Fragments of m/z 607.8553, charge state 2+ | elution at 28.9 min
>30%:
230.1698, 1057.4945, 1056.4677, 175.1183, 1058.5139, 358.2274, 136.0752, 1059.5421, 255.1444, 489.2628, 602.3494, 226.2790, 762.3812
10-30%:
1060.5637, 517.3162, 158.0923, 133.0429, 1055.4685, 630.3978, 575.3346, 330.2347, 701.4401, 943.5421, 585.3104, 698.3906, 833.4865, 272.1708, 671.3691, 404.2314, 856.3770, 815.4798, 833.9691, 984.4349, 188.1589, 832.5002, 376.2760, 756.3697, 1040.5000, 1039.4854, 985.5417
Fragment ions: y1-NH3 = 158.0923, y1 = 175.1183, whole tag = 230.1698, y2-NH3 = 255.1444, y2 = 272.1708, b2 = 404.2314, b3 = 517.3162, y6 = 585.3104, b4 = 630.3978, y7 = 698.3906, b5 = 701.4401, b7 = 815.4798, b8 = 943.5421
Sequences that fit:
#1 [TMT6plex]-SSILAGGQPR [near certain]
PTMs: a TMT 6/10/11-plex tag on the N-terminus
Monoisotopic mass: 1213.6982 Da
Matched intensity: 34%
Bond coverage: 7 of 9
Protein match: Guanine nucleotide-binding protein subunit beta-like protein 1 (GNB1L, Q9BYB4)
Location: 118-127
Stretches of unproven order: S1-S2

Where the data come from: The sample was taken from Homo sapiens. Conditions of this sample: strain: SaOS-2; material: osteosarcoma cells; tmt mix: MST4 overexpression and empty vector control, three replicates each. Proteins were cut into peptides with trypsin. Instrument and fragmentation method: Orbitrap Fusion, HCD.